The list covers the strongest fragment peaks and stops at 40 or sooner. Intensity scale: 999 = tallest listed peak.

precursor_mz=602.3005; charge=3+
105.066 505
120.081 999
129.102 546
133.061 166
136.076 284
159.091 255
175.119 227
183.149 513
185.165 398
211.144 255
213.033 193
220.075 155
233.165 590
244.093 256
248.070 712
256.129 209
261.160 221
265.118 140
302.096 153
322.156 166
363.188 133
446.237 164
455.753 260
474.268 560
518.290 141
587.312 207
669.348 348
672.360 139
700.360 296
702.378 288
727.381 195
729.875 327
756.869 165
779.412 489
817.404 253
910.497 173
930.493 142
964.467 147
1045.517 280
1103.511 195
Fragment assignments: y1+ (175.119); y4+ (474.268); y6+ (702.378); y7+ (817.404); y8+ (930.493); y9+ (1045.517); y10++ (587.312); y12++ (672.360); y13++ (729.875); y14++ (779.412); b2+ (248.070); b10+ (1103.511); a2+ (220.075)
Match: SC(cam)VDGLKDLDVEGIER
Confidence: fairly high, 90%
PTMs: carbamidomethylation on C2; Molecular formula: C74H125N21O29S; Calculated mass: 1803.8673 Da; Mass error: +6.9 ppm; Explained intensity: 34%; Bond coverage: 10 of 15; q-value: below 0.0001; Source protein: At1g15230/F9L1_18 (At1g15230, Q9XI45); Residues: 115-130; Organism: Arabidopsis thaliana

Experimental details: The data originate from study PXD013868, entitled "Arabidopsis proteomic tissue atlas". Derived from Arabidopsis thaliana. Recorded for this sample: strain: Columbia-0; genotype: wild type. Digestion enzyme: trypsin. These are HCD spectra acquired on Q Exactive HF.